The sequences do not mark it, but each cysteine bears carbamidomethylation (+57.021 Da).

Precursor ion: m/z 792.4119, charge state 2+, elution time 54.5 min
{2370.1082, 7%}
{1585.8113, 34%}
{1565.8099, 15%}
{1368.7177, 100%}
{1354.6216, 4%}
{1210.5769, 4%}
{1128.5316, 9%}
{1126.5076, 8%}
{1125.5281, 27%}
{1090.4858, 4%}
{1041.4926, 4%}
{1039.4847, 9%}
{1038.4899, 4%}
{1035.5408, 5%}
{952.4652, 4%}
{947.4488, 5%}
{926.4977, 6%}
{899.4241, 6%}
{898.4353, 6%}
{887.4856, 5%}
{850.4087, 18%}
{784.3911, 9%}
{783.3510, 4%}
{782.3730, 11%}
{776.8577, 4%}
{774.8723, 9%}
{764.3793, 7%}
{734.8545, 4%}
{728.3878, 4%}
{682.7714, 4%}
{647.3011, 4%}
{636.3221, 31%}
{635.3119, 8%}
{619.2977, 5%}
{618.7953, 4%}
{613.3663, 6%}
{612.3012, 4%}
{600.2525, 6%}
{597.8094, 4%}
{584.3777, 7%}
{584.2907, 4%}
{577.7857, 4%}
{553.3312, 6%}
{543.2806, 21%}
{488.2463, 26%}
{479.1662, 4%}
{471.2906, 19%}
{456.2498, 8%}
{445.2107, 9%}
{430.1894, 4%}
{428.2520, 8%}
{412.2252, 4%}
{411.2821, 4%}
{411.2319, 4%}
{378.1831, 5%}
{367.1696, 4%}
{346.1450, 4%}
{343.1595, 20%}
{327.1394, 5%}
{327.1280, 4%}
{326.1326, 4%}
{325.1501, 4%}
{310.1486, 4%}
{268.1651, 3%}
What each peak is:
471.2906 y(4)
584.3777 y(5) +L
1368.7177 y(12)
782.3730 b(7)
1210.5769 b(11)
Possible sequences:
- NTPPKEDSMLPNLK | fairly high
Modified residues: none
Cleavages seen: 5 of 13
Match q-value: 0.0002
Taxon: Schizosaccharomyces pombe
Observed mass: 1582.809 Da
Stretches of unproven order: N1-T2, P3-D7, S8-M9, N12-K14
Looks chimeric with: LNDISSTSQFPSER (2+, m/z 790.88): b(3) 343.1595, y(4) 488.2463, b(5) 543.2806, y(5) 635.3119, y(7) 850.4087, y(9) 1038.4899

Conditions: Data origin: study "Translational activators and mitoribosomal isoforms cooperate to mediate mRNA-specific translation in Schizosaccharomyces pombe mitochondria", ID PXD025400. This sample is of Schizosaccharomyces pombe 927 origin. Sample details: material: mitochondria; extract: anti-cMyc immunoprecipitate. Proteolytic enzyme: trypsin. The spectra were recorded on timsTOF Pro.